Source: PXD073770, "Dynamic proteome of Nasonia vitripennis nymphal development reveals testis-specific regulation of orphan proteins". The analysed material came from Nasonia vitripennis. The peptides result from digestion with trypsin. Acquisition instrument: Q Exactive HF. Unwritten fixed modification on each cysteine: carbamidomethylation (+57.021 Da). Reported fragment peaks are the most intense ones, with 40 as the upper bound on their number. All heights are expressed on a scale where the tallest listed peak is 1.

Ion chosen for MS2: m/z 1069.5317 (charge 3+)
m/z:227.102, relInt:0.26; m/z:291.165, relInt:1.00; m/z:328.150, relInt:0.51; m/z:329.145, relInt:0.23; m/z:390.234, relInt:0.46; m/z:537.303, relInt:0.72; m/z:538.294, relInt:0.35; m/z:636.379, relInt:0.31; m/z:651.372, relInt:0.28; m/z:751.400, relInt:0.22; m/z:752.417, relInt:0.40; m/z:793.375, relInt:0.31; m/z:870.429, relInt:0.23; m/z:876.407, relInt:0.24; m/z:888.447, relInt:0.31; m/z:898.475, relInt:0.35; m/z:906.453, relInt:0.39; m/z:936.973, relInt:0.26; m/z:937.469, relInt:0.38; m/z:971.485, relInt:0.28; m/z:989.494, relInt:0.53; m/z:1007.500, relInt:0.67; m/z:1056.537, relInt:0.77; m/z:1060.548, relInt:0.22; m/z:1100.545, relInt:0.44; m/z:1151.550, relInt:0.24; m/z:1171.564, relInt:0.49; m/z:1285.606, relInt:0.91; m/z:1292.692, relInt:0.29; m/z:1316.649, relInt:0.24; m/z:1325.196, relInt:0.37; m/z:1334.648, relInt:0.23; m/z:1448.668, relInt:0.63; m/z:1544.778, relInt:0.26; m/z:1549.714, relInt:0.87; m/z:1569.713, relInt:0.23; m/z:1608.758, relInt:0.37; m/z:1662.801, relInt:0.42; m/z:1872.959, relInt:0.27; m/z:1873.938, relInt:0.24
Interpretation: FTSSEQLLTPETPILTYNDGTFDVFVSGK [99%]
Modifications: none
Formula: C146H220N32O49
Backbone bonds with an ion: 16 of 28
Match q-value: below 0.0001
Neutral mass: 3205.573 Da
Fragment assignments:
- 227.102: PE internal
- 291.165: y3
- 328.150: TPE internal
- 390.234: y4
- 537.303: y5
- 651.372: PETPIL internal
- 751.400: y7
- 793.375: b7
- 888.447: y16(2+)
- 898.475: y8
- 906.453: b8
- 936.973: y17(2+)
- 937.469: y17(2+) 13C
- 989.494: b9-18
- 1007.500: b9
- 1056.537: y10
- 1100.545: y20(2+)
- 1171.564: y11
- 1285.606: y12
- 1316.649: b12-18
- 1334.648: b12
- 1448.668: y13
- 1544.778: b14
- 1549.714: y14
- 1662.801: y15